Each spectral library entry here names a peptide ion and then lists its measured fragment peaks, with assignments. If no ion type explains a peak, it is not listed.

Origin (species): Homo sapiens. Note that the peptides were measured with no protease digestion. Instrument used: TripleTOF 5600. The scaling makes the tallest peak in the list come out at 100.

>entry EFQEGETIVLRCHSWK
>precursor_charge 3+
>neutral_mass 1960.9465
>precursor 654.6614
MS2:
101.070   28 [Imm-Q],
110.073   17 [Imm-H],
120.080   82 [Imm-F],
129.101   49 [y1-18],
159.092   17 [Imm-W],
213.085   23 [int(ET-18)],
231.098   19 [int(ET)],
249.127   34 [a2],
258.113   19 [int(QE)],
259.103   44 [b2-18],
276.138   11 [int(FQ)],
288.114   17 [int(GET)],
333.187   17 [y2],
387.165   66 [b3-18],
405.190   15 [b3],
420.224   13 [y3],
562.617   13 [y14^3],
621.843   16 [y10^2],
703.329   13 [b12^2],
714.874   100 [y12^2],
779.419   41 [y13^2],
798.398   21 [y6-18],
843.419   47 [y14^2],
911.443   12 [y7-18],
929.479   30 [y7],
1010.512   15 [y8-18],
1011.533   17 [y8-17],
1028.537   72 [y8],
1141.647   21 [y9],
1242.698   67 [y10],
1371.692   36 [y11],
1410.770   12 [y12-18],
1428.772   84 [y12],
1539.748   19 [y13-18],
1557.788   100 [y13],
1667.826   80 [y14-18],
1668.793   29 [y14-17],
1668.850   27 [y14-18 iso1],
1685.871   54 [y14]
//
Estimated confidence: almost certain